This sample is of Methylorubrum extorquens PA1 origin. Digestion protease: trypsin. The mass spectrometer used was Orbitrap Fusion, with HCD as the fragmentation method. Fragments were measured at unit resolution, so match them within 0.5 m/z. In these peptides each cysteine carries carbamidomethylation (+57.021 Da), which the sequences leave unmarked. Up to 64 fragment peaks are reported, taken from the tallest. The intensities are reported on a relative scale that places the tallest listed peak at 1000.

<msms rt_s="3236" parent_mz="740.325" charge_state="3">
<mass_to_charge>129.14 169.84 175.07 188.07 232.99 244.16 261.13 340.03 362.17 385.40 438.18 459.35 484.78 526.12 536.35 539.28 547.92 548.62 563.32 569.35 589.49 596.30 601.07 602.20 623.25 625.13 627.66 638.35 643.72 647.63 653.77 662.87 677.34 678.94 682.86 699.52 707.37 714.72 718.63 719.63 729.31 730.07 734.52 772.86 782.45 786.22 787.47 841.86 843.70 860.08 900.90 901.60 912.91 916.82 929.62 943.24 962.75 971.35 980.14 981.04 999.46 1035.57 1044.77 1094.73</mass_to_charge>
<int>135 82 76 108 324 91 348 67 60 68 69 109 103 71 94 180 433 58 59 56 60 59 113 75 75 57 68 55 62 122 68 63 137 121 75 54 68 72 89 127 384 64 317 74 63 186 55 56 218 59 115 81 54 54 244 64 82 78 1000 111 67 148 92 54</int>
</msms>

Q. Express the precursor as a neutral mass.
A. 2217.953 Da, found by subtracting 1.00728 from the m/z and multiplying the difference by 3.

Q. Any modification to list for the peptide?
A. No, none to report.

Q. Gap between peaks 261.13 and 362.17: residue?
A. gap=101.04; residue=threonine (T); residue mass=101.05

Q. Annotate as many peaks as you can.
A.
y1 175.07
a2 232.99
b2 261.13
b3 362.17
y4 536.35
y9(2+) 547.92
b10(2+) 563.32
y15(3+) 601.07
y6-17 677.34
y11(2+) 678.94
y12(2+) 729.31
p-18(3+) 734.52
y13(2+) 786.22
y14(2+) 843.70
y15(2+) 900.90
y16(2+) 929.62
y17(2+) 980.14
y18-18(2+) 1035.57
y18(2+) 1044.77

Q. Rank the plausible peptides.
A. METGDDLTFDERDSAPYTR (0.99)

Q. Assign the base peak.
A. m/z 980.14 is identified as y17(2+), representing the last 17 residues (TGDDLTFDERDSAPYTR), charge 2+.

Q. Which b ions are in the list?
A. b2, b3 and b10.